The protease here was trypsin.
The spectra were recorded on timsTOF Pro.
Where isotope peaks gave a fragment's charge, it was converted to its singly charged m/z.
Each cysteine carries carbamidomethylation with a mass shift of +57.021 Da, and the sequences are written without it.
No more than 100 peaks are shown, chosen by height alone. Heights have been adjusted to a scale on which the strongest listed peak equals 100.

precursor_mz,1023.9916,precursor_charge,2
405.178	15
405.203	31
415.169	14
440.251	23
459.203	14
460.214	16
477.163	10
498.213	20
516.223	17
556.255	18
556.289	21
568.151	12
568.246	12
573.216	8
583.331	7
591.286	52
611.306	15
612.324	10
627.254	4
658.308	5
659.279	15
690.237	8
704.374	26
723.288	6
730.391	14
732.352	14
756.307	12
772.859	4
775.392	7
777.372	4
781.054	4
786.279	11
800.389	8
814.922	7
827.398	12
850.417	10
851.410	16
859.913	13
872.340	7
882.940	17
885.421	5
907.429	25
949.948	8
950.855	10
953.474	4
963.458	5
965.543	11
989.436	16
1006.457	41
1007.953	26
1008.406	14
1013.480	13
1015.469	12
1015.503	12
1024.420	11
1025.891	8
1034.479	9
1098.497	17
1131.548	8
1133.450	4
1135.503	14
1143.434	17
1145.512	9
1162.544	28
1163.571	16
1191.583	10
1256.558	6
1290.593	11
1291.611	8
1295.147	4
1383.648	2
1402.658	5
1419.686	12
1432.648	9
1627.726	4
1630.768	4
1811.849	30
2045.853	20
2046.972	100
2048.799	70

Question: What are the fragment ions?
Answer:
- y4, 591.29
- y3, 405.20
- y9, 1162.54
- y5, 704.37
- b5-H2O, 498.21
- b5, 516.22
- b6-H2O, 611.31
- b4, 459.20
- b9, 1013.48
- p-NH3^2, 1015.47
- y10, 1290.59
- y8, 1034.48
- y9-NH3, 1145.51
- b11, 1256.56
- b8, 885.42

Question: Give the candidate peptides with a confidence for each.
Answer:
#1 TEVEGLQQQQDSLWTER - confident

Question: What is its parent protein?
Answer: Golgin subfamily A member 4 (Golga4, Q91VW5), residues 634 to 650.

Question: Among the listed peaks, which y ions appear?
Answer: y3, y4, y5, y8, y9 and y10.